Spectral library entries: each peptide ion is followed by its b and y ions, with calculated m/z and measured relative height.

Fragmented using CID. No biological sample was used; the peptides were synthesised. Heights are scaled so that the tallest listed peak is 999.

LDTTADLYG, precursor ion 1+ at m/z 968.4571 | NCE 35
[467.214 10] y4
[502.251 50] b5
[617.278 100] b6
[730.362 490] b7
[740.346 20] y7
[893.425 999] b8

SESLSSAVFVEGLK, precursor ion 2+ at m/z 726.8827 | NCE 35
[217.082 60] b2
[260.197 20] y2
[304.114 110] b3
[317.218 150] y3
[396.237 10] y7(2+)
[417.198 110] b4
[431.755 20] y8(2+)
[446.261 310] y4
[504.230 130] b5
[518.787 30] y10(2+)
[545.329 370] y5
[575.329 20] y11(2+)
[591.262 220] b6
[618.845 110] y12(2+)
[662.299 230] b7
[683.367 70] y13(2+)
[692.398 999] y6
[761.368 210] b8
[791.466 749] y7
[862.503 440] y8
[908.436 120] b9
[949.535 639] y9
[1007.504 150] b10
[1036.567 929] y10
[1136.547 110] b11
[1149.651 130] y11
[1193.568 50] b12
[1236.683 290] y12
[1306.652 160] b13

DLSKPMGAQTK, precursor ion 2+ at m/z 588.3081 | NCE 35
[229.118 30] b2
[248.160 20] y2
[316.150 40] b3
[366.689 20] y7(2+)
[376.219 10] y3
[430.737 90] y8(2+)
[444.245 30] b4
[447.256 10] y4
[474.253 200] y9(2+)
[504.278 60] y5
[515.255 20] b10(2+)
[530.795 250] y10(2+)
[635.318 30] y6
[672.339 20] b6
[732.371 999] y7
[800.397 20] b8
[860.466 60] y8
[928.456 30] b9
[947.498 90] y9
[1029.503 50] b10

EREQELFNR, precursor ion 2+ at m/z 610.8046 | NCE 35
[272.130 55] b4(2+)
[286.151 55] b2
[289.162 28] y2
[415.194 55] b3
[436.230 139] y3
[543.252 55] b4
[546.283 999] y8(2+)
[549.314 305] y4
[672.295 194] b5
[678.357 83] y5
[785.379 83] b6
[806.416 111] y6
[932.447 83] b7
[935.458 166] y7
[1046.490 111] b8

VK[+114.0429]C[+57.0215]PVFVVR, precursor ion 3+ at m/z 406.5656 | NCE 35
[187.132 10] y3(2+)
[260.666 190] y4(2+)
[274.187 70] y2
[300.152 60] b4(2+)
[310.200 20] y5(2+)
[342.214 10] b2
[349.686 929] b5(2+)
[358.726 20] y6(2+)
[373.256 250] y3
[423.221 260] b6(2+)
[438.742 10] y7(2+)
[472.755 70] b7(2+)
[502.244 20] b3
[520.324 999] y4
[522.289 40] b8(2+)
[599.297 30] b4
[698.365 100] b5

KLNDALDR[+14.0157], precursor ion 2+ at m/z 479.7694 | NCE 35
[189.135 150] y1
[242.186 50] b2
[304.162 30] y2
[356.229 20] b3
[417.246 70] y3
[471.256 999] b4
[488.283 290] y4
[542.293 10] b5
[603.310 110] y5
[655.377 10] b6
[717.353 569] y6
[770.404 190] b7
[830.437 500] y7

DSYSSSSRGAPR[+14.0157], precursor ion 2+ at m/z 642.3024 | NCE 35
[286.187 30] y2
[414.246 50] y4
[416.225 10] y8(2+)
[459.741 10] y9(2+)
[541.273 20] y10(2+)
[584.789 999] y11(2+)
[627.226 30] b6
[870.359 20] b8
[998.417 70] b10
[1095.470 20] b11